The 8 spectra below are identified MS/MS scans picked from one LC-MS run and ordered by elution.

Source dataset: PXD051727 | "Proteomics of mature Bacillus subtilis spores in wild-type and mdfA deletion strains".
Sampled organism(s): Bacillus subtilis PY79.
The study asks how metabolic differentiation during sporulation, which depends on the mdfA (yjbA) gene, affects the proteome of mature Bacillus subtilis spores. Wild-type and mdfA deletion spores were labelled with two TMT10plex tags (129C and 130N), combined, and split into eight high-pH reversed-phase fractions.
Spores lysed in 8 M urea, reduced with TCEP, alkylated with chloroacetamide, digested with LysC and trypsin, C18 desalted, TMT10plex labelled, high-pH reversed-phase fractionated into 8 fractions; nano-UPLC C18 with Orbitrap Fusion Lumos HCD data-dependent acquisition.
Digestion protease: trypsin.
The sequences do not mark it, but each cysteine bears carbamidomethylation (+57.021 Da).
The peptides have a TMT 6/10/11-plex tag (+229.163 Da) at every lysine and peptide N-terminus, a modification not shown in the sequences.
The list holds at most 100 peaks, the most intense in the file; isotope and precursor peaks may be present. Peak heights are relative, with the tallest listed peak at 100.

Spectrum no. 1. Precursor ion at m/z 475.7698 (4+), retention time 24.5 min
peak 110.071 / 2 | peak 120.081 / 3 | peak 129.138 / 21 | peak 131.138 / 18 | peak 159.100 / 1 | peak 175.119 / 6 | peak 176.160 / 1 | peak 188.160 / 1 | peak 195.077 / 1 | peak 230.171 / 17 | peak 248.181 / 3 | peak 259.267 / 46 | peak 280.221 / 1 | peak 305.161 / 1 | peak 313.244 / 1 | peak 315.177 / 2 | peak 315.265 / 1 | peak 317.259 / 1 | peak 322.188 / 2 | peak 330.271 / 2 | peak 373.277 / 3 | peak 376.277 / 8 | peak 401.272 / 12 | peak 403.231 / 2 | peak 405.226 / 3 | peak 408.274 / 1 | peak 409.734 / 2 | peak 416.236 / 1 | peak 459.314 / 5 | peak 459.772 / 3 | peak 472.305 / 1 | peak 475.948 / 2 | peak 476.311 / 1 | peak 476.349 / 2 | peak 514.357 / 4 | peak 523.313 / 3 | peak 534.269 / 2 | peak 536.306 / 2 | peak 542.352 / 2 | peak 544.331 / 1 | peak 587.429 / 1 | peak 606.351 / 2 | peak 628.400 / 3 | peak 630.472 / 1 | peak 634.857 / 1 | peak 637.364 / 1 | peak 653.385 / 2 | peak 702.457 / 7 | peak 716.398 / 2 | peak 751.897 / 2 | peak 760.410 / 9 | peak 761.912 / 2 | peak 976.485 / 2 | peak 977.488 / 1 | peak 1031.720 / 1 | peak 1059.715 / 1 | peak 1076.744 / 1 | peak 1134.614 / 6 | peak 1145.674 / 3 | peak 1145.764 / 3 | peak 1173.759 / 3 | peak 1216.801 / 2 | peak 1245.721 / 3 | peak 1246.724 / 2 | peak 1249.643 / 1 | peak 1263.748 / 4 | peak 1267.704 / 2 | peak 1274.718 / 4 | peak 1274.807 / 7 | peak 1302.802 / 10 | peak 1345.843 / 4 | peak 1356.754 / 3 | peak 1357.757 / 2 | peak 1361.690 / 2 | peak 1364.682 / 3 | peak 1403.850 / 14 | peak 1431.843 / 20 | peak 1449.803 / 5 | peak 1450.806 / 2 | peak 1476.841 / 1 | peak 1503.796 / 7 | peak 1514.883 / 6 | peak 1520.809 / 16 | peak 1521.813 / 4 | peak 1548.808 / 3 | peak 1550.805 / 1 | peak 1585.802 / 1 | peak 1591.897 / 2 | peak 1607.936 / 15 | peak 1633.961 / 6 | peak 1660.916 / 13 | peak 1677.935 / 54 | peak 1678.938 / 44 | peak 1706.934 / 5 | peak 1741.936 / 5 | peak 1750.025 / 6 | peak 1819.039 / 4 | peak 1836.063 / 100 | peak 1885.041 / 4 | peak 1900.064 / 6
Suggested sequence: KDKNEEM(+15.99)FR (0.90)
Formula: C74[13C]12H141N18[15N]3O24S
Share of listed intensity explained: 25%
Protein match: Leucine dehydrogenase (yqiT, P54531)
Location: 89-97
Observed mass: 1899.050 Da
Assignments: 129.14 is reporter ion | 1431.84 is b6 | 131.14 is reporter ion | 230.17 is intact tag | 1403.85 is a6 | 1302.80 is b5 | 1274.81 is a5 | 702.46 is b2 | 1514.88 is b7-CH4SO | 175.12 is y1 | 1900.06 is precursor | 1134.61 is y7-CH4SO | 1145.76 is a4 | 459.77 is precursor-CH4SO⁴⁺ | 120.08 is imm F | 1173.76 is b4 | 405.23 is y3-CH4SO | 534.27 is y4-CH4SO | 322.19 is y2 | 1249.64 is y8-CH4SO | 305.16 is y2-NH3 | 1059.72 is b3 | 1031.72 is a3 | 587.43 is b1

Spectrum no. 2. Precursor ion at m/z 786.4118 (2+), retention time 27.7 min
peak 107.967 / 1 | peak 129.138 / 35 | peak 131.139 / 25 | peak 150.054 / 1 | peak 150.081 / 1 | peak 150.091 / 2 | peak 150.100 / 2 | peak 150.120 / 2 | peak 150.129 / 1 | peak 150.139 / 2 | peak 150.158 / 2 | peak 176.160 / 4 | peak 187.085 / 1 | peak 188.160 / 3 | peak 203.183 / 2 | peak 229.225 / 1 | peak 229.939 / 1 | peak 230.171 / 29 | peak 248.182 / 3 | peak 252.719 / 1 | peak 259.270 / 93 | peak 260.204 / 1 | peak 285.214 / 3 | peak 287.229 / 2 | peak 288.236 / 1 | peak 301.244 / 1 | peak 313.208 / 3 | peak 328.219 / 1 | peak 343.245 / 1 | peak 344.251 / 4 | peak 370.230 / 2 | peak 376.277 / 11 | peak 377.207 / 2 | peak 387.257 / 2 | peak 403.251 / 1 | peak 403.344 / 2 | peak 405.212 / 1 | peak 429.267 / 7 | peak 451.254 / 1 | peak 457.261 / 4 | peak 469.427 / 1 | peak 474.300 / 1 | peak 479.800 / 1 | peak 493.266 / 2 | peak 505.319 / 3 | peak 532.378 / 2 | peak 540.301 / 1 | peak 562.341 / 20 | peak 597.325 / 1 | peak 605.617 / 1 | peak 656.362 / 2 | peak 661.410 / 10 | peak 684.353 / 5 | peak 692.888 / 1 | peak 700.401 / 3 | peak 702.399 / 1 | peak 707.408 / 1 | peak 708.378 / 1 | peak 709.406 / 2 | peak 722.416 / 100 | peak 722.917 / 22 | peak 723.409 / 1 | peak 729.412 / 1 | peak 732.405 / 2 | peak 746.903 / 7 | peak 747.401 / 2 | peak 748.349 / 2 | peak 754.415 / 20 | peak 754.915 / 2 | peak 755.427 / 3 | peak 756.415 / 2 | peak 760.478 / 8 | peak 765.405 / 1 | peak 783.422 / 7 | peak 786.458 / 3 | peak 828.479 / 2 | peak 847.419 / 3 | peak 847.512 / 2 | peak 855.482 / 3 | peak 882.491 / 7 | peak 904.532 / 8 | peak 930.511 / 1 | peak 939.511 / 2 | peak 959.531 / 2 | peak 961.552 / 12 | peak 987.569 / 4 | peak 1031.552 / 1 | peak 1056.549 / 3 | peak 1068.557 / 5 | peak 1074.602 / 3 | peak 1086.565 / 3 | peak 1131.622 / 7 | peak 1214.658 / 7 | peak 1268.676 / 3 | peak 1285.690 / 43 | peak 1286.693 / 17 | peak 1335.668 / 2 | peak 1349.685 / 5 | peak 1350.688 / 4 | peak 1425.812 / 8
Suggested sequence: M(+15.99)GSM(+15.99)GSVVGEK (0.90)
Formula: C59[13C]8H116N14[15N]2O22S2
Share of listed intensity explained: 30%
Protein match: Acetyl-coenzyme A carboxylase carboxyl transferase subunit beta (accD, C0SP93)
Location: 133-143
Observed mass: 1570.809 Da
Assignments: 129.14 is reporter ion | 230.17 is intact tag | 131.14 is reporter ion | 562.34 is y3 | 754.42 is precursor-CH4SO²⁺ | 376.28 is y1 | 661.41 is y4 | 760.48 is y5 | 904.53 is y7 | 1131.62 is y10-CH4SO | 457.26 is b3-CH4SO | 987.57 is y8-CH4SO | 505.32 is y2 | 847.42 is b7-CH4SO | 1074.60 is y9-CH4SO | 847.51 is y6 | 377.21 is b1 | 370.23 is b2-CH4SO | 493.27 is a3 | 754.92 is precursor-CH4SO²⁺ isotope | 748.35 is b6-CH4SO

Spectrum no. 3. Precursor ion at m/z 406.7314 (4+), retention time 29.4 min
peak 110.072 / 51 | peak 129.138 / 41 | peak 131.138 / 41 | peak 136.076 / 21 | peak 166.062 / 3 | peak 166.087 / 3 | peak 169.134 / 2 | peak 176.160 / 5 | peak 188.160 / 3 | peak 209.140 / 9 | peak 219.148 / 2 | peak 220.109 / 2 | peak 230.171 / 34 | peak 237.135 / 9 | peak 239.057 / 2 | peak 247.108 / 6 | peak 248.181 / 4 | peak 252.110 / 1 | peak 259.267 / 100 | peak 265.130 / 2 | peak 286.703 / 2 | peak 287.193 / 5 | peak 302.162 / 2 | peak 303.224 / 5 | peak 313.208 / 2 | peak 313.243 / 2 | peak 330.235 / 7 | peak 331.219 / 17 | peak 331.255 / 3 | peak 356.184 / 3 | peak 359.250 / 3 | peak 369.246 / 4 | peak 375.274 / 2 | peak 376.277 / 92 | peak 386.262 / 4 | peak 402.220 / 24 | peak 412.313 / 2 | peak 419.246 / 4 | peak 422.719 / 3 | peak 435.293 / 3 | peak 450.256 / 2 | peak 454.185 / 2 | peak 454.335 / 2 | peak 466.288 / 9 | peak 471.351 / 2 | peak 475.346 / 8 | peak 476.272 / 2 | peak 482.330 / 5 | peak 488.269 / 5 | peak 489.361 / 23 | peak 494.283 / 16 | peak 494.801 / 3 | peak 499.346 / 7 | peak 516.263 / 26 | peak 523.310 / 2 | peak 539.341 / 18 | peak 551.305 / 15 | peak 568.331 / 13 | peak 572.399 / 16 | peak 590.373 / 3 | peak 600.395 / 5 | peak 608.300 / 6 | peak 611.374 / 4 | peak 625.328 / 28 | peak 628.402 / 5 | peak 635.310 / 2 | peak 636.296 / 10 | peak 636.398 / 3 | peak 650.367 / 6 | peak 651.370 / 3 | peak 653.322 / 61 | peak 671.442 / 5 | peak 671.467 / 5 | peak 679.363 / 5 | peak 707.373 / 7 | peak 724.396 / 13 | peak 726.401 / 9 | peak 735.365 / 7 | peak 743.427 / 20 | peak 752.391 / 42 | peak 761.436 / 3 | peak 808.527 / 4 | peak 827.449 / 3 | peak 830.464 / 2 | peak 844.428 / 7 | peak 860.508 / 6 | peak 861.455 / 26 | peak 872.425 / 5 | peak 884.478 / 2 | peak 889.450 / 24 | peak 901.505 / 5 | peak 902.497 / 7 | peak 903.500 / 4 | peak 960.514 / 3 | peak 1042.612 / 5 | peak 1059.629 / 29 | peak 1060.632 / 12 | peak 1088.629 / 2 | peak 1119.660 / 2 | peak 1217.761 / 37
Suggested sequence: GDNHVHVM(+15.99)IK (0.99)
Formula: C65[13C]8H120N18[15N]2O19S
Share of listed intensity explained: 52%
Protein match: UPF0111 protein YkaA (ykaA, O34454)
Location: 52-61
Observed mass: 1622.896 Da
Assignments: 376.28 is y1 | 653.32 is b4 | 110.07 is imm H | 752.39 is b5 | 131.14 is reporter ion | 129.14 is reporter ion | 230.17 is intact tag | 625.33 is a4 | 861.46 is a6 | 516.26 is b3 | 889.45 is b6 | 402.22 is b2 | 489.36 is y2 | 572.40 is y3-CH4SO | 724.40 is a5 | 636.30 is b4-NH3 | 735.37 is b5-NH3 | 671.47 is y4-CH4SO | 872.43 is b6-NH3 | 488.27 is a3 | 287.19 is b1 | 808.53 is y5-CH4SO | 359.25 is y1-NH3 | 636.40 is y3 | 471.35 is y2-H2O | 635.31 is b4-H2O

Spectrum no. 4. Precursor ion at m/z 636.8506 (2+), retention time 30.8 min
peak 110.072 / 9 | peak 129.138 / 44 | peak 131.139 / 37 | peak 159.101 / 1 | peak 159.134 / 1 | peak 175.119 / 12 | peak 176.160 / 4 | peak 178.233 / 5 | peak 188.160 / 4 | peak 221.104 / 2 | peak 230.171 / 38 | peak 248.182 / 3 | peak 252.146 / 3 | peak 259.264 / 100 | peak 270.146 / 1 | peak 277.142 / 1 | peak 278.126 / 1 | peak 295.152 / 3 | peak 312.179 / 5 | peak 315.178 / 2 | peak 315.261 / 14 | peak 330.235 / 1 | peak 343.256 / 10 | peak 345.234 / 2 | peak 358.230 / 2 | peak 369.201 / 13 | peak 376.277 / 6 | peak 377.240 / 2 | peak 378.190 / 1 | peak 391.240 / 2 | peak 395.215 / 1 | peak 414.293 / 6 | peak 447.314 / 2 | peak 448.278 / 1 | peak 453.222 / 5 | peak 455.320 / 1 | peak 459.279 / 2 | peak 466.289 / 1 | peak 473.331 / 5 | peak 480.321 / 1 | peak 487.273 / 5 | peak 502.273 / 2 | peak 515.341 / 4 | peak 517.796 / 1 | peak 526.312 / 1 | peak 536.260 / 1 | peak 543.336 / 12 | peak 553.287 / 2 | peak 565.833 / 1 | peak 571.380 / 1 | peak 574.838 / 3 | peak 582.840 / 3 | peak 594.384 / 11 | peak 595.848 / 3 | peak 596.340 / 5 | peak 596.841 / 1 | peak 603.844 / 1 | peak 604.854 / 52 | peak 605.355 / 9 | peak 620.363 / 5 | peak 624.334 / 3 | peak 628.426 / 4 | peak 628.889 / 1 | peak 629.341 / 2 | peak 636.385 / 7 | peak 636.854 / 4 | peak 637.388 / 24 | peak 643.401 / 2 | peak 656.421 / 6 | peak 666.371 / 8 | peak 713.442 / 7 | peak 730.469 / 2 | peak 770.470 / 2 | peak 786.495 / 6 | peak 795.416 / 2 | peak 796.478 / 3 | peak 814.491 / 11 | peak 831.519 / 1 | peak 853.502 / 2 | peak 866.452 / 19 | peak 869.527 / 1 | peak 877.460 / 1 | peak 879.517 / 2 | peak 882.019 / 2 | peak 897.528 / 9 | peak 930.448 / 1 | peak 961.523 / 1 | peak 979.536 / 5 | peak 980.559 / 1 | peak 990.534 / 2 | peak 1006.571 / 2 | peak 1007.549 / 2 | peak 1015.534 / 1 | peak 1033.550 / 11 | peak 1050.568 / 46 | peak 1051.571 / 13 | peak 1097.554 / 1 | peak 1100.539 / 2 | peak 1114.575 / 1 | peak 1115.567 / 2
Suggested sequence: IAELGTM(+15.99)HR (0.99)
Formula: C51[13C]4H94N15[15N]O16S
Share of listed intensity explained: 48%
Protein match: Threonine--tRNA ligase 1 (thrS, P18255)
Location: 359-367
Observed mass: 1271.687 Da
Assignments: 604.85 is precursor-CH4SO²⁺ | 129.14 is reporter ion | 230.17 is intact tag | 131.14 is reporter ion | 866.45 is y8-CH4SO | 315.26 is a1 | 543.34 is b3 | 175.12 is y1 | 814.49 is b6 | 343.26 is b1 | 605.36 is precursor-CH4SO²⁺ isotope | 110.07 is imm H | 897.53 is b7-CH4SO | 666.37 is y6-CH4SO | 713.44 is b5 | 786.50 is a6 | 656.42 is b4 | 414.29 is b2 | 312.18 is y2 | 628.43 is a4 | 636.85 is precursor²⁺ | 515.34 is a3 | 295.15 is y2-NH3 | 796.48 is b6-H2O | 795.42 is y7-CH4SO | 553.29 is y5-CH4SO | 930.45 is y8 | 961.52 is b7 | 395.22 is y3-CH4SO

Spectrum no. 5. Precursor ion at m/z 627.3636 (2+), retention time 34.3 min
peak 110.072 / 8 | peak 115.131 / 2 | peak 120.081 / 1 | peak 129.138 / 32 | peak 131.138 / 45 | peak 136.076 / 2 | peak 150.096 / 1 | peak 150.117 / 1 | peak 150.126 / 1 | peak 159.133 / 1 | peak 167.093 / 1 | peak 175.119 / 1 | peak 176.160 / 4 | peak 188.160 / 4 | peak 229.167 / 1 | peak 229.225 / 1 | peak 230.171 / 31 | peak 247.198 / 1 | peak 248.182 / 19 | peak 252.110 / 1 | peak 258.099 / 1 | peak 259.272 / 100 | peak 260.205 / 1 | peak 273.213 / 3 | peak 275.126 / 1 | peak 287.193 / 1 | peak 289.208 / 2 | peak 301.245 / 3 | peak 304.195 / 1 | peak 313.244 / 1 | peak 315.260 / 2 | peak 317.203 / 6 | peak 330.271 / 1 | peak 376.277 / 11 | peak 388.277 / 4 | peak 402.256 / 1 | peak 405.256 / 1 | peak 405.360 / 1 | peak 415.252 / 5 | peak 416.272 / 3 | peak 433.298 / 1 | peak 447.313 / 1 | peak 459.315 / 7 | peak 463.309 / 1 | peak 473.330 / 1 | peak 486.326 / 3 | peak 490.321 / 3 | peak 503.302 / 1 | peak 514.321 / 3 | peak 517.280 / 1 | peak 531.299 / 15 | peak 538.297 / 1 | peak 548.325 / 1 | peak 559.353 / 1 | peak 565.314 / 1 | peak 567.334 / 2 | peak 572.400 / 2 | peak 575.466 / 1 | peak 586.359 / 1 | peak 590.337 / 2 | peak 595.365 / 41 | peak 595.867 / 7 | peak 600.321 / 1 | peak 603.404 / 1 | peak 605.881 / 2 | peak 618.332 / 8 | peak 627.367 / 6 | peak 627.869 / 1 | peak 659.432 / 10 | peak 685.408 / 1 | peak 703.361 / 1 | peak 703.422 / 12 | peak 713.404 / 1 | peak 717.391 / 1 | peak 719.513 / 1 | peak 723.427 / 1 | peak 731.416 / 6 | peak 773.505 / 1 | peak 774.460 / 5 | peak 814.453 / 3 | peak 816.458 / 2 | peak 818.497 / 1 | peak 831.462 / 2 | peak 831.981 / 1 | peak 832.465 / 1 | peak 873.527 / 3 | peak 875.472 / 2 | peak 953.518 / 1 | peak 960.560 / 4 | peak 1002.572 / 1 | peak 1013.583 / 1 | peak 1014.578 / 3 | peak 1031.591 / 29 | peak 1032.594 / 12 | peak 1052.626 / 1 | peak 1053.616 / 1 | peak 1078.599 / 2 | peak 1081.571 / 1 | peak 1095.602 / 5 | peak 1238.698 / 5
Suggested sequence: SVDSIM(+15.99)K (0.90)
Formula: C48[13C]8H98N10[15N]2O17S
Share of listed intensity explained: 49%
Protein match: Acetoin utilization protein AcuB (acuB, P39066)
Location: 73-79
Observed mass: 1252.713 Da
Assignments: 131.14 is reporter ion | 595.37 is precursor-CH4SO²⁺ | 129.14 is reporter ion | 230.17 is intact tag | 531.30 is b3 | 703.42 is a5 | 376.28 is y1 | 659.43 is y4-CH4SO | 618.33 is b4 | 595.87 is precursor-CH4SO²⁺ isotope | 459.32 is y2-CH4SO | 731.42 is b5 | 317.20 is b1 | 627.37 is precursor²⁺ | 774.46 is y5-CH4SO | 388.28 is a2 | 873.53 is y6-CH4SO | 814.45 is b6-CH4SO | 416.27 is b2 | 289.21 is a1 | 572.40 is y3-CH4SO | 590.34 is a4 | 713.40 is b5-H2O | 627.87 is precursor²⁺ isotope | 600.32 is b4-H2O | 503.30 is a3 | 723.43 is y4

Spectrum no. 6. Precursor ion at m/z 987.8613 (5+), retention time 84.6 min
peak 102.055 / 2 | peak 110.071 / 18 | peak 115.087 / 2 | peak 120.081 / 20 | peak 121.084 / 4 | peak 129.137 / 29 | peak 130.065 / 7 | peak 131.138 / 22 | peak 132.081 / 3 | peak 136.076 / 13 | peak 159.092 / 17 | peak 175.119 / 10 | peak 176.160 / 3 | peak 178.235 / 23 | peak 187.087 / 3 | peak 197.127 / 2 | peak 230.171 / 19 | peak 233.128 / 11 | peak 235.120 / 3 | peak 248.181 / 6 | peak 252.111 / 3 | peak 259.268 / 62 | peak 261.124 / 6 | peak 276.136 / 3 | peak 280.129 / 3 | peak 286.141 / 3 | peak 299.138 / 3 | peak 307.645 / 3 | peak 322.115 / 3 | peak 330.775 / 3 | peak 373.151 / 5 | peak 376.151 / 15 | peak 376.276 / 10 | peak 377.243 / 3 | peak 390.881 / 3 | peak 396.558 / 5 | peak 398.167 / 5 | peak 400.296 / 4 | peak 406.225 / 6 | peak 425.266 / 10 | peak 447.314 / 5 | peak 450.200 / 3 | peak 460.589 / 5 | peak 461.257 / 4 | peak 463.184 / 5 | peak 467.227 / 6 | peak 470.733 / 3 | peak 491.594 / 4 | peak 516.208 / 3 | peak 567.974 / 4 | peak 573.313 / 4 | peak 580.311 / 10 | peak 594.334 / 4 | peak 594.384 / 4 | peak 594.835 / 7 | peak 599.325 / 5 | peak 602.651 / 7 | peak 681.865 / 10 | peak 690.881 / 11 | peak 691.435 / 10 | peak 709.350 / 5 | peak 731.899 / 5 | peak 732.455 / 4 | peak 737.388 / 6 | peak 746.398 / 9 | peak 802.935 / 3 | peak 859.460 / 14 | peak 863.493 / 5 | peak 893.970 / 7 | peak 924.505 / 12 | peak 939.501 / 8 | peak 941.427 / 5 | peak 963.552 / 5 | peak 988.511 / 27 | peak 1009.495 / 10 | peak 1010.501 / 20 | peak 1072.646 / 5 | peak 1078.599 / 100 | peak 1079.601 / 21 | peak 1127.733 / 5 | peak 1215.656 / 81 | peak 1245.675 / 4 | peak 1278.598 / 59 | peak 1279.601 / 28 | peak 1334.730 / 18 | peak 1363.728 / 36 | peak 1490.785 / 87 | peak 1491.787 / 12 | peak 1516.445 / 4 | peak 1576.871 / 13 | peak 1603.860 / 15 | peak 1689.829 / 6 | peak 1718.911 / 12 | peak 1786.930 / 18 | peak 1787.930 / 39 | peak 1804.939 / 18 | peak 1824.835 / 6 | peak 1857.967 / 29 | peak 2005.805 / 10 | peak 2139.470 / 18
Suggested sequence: FKDNDHFQLNSAFPYDSWGELSAYDNHPGDQATELYER (0.90)
Formula: C216[13C]8H314N54[15N]2O71
Share of listed intensity explained: 63%
Protein match: Uncharacterized protein YteA (yteA, P42408)
Location: 25-62
Observed mass: 4934.270 Da
Assignments: 1078.60 is b5 | 1490.79 is b8 | 1215.66 is b6 | 1278.60 is y11 | 1787.93 is b11-NH3 | 129.14 is reporter ion | 1857.97 is b12-H2O | 1279.60 is y11 isotope | 131.14 is reporter ion | 1079.60 is b5 isotope | 120.08 is imm F | 230.17 is intact tag | 1804.94 is b11 | 110.07 is imm H | 1786.93 is b11-H2O | 159.09 is imm W | 1603.86 is b9 | 376.15 is PYD internal | 859.46 is b10²⁺ | 136.08 is imm Y | 1491.79 is b8 isotope | 233.13 is PY-CO internal | 681.87 is b7²⁺ | 580.31 is y4 | 425.27 is b3²⁺ | 1009.50 is y8 | 175.12 is y1 | 893.97 is b11-H2O²⁺ | 467.23 is y3 | 737.39 is b8-NH3²⁺ | 261.12 is PY internal | 709.35 is y5 | 599.33 is b6-H2O²⁺ | 463.18 is PYDS internal | 373.15 is WGE internal | 398.17 is PGDQ internal | 121.08 is imm F isotope | 573.31 is b10³⁺ | 276.14 is FQ internal | 377.24 is b1 | 252.11 is NH internal | 450.20 is y3-NH3 | 235.12 is HP internal | 102.06 is imm E

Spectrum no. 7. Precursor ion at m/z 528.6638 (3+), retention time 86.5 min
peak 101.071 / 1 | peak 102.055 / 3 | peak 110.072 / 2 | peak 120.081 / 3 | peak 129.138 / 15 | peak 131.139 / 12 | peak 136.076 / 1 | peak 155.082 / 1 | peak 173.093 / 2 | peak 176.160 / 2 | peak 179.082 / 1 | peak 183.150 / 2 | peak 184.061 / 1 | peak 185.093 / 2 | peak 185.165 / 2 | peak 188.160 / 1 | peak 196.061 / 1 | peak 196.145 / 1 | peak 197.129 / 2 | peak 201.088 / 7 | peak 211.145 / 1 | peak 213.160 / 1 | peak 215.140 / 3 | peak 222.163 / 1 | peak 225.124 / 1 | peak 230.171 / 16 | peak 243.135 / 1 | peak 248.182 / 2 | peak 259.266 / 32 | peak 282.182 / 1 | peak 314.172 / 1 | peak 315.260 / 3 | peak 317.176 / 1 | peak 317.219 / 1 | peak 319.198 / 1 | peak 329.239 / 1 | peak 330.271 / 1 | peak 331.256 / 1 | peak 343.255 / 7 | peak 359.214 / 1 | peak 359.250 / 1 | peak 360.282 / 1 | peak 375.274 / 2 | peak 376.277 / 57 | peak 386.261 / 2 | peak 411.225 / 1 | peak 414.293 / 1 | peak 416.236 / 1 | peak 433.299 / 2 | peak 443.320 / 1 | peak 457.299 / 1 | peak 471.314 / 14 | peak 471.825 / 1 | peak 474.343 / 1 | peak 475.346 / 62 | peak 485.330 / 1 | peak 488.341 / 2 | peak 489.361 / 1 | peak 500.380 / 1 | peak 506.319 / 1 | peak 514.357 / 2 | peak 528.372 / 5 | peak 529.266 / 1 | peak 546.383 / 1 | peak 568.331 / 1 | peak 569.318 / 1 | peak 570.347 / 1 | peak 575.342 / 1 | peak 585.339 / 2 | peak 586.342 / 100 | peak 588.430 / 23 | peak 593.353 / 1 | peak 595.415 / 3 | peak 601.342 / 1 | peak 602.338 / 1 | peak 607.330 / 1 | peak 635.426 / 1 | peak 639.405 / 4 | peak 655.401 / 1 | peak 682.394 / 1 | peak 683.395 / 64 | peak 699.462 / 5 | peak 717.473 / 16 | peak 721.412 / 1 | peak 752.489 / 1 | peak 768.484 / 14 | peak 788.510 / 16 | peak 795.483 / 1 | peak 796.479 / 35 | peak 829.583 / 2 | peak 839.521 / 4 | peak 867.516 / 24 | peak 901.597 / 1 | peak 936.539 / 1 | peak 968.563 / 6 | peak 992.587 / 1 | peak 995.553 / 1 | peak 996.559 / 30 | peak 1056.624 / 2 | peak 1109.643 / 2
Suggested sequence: LQDPLAELVK (0.99)
Formula: C67[13C]8H128N14[15N]2O20
Share of listed intensity explained: 84%
Protein match: Uncharacterized protein YdcI (ydcI, O31489)
Location: 445-454
Observed mass: 1582.970 Da
Assignments: 586.34 is b3 | 683.40 is b4 | 475.35 is y2 | 376.28 is y1 | 796.48 is b5 | 996.56 is b7 | 867.52 is b6 | 588.43 is y3 | 788.51 is y5 | 717.47 is y4 | 230.17 is intact tag | 129.14 is reporter ion | 768.48 is a5 | 471.31 is b2 | 131.14 is reporter ion | 343.26 is b1 | 201.09 is AE internal | 968.56 is a7 | 699.46 is y4-H2O | 839.52 is a6 | 102.06 is imm E | 315.26 is a1 | 215.14 is EL-CO internal | 185.17 is LV-CO internal | 183.15 is PL-CO internal | 173.09 is AE-CO internal | 1109.64 is b8 | 314.17 is LAE internal | 568.33 is b3-H2O | 443.32 is a2 | 211.15 is PL internal | 359.25 is y1-NH3 | 282.18 is PLA internal | 243.14 is EL internal | 901.60 is y6 | 213.16 is LV internal | 411.23 is PLAE internal | 101.07 is imm Q | 655.40 is a4 | 569.32 is b3-NH3 | 225.12 is EL-H2O internal

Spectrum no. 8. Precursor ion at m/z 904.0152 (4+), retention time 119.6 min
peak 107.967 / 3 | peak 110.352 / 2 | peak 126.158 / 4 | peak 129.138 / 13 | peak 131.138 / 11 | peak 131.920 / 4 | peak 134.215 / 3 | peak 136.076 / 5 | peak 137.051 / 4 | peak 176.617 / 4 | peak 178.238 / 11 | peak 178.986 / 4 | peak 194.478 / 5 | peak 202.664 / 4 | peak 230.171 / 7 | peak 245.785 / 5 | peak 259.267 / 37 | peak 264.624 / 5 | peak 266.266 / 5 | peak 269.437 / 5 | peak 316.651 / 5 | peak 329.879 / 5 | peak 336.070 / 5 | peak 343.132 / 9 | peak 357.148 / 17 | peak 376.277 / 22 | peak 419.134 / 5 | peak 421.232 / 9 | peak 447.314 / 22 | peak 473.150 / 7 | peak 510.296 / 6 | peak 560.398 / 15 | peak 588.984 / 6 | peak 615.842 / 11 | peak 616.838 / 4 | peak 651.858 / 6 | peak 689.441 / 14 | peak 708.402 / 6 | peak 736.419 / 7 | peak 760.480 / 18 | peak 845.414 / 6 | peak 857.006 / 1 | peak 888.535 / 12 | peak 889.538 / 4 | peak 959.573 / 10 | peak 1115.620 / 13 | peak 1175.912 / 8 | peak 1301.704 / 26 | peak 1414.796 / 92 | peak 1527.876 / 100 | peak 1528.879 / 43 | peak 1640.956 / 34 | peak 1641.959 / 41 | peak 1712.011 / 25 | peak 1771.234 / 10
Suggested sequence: SKNETPDALLIASGSEVGLAIEAQAELAK (0.90)
Formula: C150[13C]12H273N36[15N]3O52
Share of listed intensity explained: 69%
Protein match: Transketolase (tkt, P45694)
Location: 547-575
Observed mass: 3612.032 Da
Assignments: 1527.88 is b10 | 1414.80 is b9 | 1528.88 is b10 isotope | 1641.96 is b11 isotope | 1640.96 is b11 | 1301.70 is b8 | 1712.01 is b12 | 376.28 is y1 | 447.31 is y2 | 760.48 is y5 | 560.40 is y3 | 689.44 is y4 | 129.14 is reporter ion | 888.54 is y6 | 615.84 is b7²⁺ | 131.14 is reporter ion | 959.57 is y7 | 230.17 is intact tag | 510.30 is PDALL internal | 889.54 is y6 isotope